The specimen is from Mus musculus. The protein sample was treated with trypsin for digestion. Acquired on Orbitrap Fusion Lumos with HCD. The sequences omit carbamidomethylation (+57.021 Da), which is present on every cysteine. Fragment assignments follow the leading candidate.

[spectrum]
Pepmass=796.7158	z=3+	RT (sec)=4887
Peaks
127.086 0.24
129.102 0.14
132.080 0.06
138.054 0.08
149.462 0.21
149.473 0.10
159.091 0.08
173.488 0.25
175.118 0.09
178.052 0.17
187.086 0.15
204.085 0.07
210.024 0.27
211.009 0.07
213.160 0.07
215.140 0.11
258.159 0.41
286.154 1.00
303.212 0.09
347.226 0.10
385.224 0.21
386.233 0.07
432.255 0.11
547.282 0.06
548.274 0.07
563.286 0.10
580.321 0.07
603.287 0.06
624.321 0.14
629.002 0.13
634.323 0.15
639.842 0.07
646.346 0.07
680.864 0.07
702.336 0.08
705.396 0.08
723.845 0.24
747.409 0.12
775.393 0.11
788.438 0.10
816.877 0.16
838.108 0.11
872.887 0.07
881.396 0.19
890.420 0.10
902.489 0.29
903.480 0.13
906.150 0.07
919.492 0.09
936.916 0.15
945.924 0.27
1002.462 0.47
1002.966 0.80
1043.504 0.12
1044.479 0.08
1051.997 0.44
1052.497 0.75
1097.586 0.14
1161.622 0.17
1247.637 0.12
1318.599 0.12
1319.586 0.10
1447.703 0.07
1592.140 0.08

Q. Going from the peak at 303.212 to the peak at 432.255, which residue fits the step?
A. The two peaks differ by 129.043; this matches glutamate (E), residue mass 129.043.

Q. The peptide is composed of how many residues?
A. It has 20 residues.

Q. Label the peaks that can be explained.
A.
175.12,y1 +R
303.21,y2 +K
432.26,y3 +E
547.28,y4 +D
646.35,y5 +V
775.39,y6 +E
890.42,y7 +D
1318.60,y11
723.85,y12++ +K
816.88,y14++ +AD
881.40,y15++ +E
945.92,y16++ +E
1002.46,y17++ +L
1052.00,y18++ +V
286.15,b2 +VW
385.22,b3 +V
872.89,y15-NH3++
936.92,y16-H2O++
258.16,a2
213.16,VL internal
159.09,imm(W)
1002.97,y17++ M+1
1052.50,y18++ M+1

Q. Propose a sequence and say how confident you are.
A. VWVLEEADKGDQQDEVDEKR 0.99